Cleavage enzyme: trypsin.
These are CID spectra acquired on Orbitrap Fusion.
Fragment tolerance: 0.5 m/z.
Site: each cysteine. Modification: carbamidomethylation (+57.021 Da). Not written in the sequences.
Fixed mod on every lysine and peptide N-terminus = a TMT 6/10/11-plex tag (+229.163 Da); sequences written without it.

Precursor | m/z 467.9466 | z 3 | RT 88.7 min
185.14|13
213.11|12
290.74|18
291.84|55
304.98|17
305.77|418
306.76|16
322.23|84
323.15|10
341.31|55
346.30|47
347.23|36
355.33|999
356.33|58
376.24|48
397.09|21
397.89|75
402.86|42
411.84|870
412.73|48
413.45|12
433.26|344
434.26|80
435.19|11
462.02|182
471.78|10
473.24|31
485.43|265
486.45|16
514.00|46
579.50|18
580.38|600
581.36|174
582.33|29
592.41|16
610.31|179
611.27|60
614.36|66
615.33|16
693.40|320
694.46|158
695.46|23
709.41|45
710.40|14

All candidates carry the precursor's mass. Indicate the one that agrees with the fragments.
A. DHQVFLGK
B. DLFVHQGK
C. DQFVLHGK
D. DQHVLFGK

D
Matches among the b and y ions: 11 for A, 5 for B, 5 for C and 15 for D.

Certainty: 99%
Peak annotations: [(376.24, "y1"), (433.26, "y2"), (580.38, "y3"), (693.40, "y4"), (473.24, "b2"), (610.31, "b3"), (305.77, "b3++"), (709.41, "b4"), (355.33, "b4++"), (411.84, "b5++"), (485.43, "b6++"), (514.00, "b7++"), (346.30, "b4-H2O++"), (402.86, "b5-H2O++"), (462.02, "precursor-H2O+++"), (434.26, "y2 isotope"), (581.36, "y3 isotope"), (611.27, "b3 isotope"), (694.46, "y4 isotope"), (710.40, "b4 isotope")]